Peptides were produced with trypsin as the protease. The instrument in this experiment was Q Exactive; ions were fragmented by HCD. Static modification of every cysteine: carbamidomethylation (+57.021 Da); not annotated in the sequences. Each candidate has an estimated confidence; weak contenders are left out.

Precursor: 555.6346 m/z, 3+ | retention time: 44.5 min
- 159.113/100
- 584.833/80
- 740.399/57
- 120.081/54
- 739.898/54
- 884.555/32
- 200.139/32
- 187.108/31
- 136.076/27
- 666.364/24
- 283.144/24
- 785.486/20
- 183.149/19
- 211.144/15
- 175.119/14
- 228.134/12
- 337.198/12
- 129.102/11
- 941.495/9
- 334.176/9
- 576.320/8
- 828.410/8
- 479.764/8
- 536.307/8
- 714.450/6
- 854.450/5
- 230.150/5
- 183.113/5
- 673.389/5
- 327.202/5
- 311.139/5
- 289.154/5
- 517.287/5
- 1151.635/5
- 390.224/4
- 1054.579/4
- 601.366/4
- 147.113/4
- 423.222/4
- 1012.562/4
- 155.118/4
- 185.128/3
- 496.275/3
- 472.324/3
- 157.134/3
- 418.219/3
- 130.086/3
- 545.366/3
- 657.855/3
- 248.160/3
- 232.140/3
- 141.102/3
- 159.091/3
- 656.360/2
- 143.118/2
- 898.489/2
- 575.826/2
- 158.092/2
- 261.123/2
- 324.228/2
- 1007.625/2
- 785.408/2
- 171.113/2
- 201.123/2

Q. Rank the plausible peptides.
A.
1) SVFYPLLGDRVWGR [99%]

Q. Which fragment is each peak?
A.
* 159.11 = a2
* 584.83 = y10 2+
* 740.40 = y12 2+ 13C
* 120.08 = F immonium
* 739.90 = y12 2+
* 187.11 = b2
* 136.08 = Y immonium
* 666.36 = y11 2+
* 283.14 = int(FY-CO)
* 183.15 = int(PL-CO)
* 211.14 = int(PL)
* 175.12 = y1
* 337.20 = y5 2+
* 941.50 = y8-NH3
* 334.18 = b3
* 576.32 = y10-NH3 2+
* 828.41 = y7-NH3
* 479.76 = y8 2+
* 536.31 = y9 2+
* 673.39 = y5
* 311.14 = int(FY)
* 517.29 = y4
* 1151.64 = y10-NH3
* 1054.58 = y9-NH3
* 423.22 = y7 2+
* 496.28 = int(PLLGD)
* 418.22 = y3
* 657.86 = y11-NH3 2+
* 232.14 = y2
* 159.09 = W immonium
* 656.36 = y5-NH3
* 143.12 = int(LG-CO)
* 575.83 = y10-H2O 2+
* 158.09 = y1-NH3
* 261.12 = int(YP)
* 324.23 = int(PLL)
* 171.11 = int(LG)

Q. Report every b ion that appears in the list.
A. b2 and b3.

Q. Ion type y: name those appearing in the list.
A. y1, y2, y3, y4, y5, y7, y8, y9, y10, y11 and y12.